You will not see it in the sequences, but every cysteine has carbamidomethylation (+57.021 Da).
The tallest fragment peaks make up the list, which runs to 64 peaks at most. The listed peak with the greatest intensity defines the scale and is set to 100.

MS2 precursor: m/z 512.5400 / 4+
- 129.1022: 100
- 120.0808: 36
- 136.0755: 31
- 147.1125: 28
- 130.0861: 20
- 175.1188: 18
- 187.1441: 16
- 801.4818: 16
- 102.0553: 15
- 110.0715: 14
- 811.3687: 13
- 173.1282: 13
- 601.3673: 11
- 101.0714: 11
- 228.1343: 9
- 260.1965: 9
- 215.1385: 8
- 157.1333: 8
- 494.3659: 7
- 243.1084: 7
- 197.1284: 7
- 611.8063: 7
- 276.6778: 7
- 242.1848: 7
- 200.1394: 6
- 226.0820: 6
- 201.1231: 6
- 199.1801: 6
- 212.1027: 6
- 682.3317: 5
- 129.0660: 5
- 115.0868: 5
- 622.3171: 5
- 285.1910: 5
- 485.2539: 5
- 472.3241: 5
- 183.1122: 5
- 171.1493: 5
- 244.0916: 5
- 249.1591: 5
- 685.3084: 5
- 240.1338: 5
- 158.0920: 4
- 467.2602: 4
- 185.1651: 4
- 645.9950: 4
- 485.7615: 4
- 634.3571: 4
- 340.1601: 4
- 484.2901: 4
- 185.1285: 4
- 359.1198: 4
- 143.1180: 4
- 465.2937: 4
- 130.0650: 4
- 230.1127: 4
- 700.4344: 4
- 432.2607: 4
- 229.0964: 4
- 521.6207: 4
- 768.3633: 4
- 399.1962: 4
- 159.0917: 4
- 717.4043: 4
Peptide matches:
1) LKNQLNEDYKTVNNLLK: 90%
Mods: none; Intensity explained: 47%; Cleavages seen: 9 of 16; Protein: Ubiquitin carboxyl-terminal hydrolase 48 (USP48, Q86UV5); Position in protein: 567-583
Fragment assignments:
y1+ 147.11
y2+ 260.20
y3++ 187.14
y5+ 601.37
y6+ 700.43
y7+ 801.48
y8++ 465.29
b2+ 242.18
b4+ 484.29
y1-H2O+ 129.10
y1-NH3+ 130.09
b4-NH3+ 467.26
int(NED) 359.12
imm(Q) 101.07
imm(E) 102.06
imm(Y) 136.08

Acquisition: The sample material stems from Homo sapiens. Sample conditions: material: peripheral blood mononuclear cells; treatment: untreated control; extract: nuclear proteins; method: Q Exactive LC-MS/MS. Proteolysis: trypsin. Which fragmentation method? HCD.